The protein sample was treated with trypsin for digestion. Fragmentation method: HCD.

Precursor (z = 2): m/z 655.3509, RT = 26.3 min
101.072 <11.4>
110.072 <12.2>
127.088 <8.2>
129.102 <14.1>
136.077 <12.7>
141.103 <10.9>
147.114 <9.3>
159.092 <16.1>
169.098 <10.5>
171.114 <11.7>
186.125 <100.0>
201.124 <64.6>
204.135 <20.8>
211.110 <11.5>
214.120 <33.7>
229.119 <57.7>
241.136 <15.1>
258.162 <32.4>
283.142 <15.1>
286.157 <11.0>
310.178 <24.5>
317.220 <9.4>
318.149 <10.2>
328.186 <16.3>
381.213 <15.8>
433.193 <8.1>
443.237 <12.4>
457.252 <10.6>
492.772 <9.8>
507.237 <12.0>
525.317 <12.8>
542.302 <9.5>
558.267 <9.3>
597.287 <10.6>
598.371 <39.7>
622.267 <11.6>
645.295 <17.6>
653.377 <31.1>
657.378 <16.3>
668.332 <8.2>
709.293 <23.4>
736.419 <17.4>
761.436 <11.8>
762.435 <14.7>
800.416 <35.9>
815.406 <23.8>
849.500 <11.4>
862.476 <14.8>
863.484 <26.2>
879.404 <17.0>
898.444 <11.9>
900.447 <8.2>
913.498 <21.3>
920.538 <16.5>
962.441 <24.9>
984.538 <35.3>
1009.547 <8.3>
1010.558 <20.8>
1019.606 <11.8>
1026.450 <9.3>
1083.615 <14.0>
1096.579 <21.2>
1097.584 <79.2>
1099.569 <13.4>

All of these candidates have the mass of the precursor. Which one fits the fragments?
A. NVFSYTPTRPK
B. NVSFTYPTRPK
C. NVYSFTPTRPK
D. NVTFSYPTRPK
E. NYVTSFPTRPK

Chosen: B (NVSFTYPTRPK).

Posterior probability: 99%
Marked peaks: 129.102 is y1-H2O | 136.077 is immonium Y | 147.114 is y1 | 186.125 is a2 | 214.120 is b2 | 283.142 is b3-H2O | 381.213 is y6++ | 598.371 is y5 | 761.436 is y6 | 862.476 is y7 | 1009.547 is y8 | 1096.579 is y9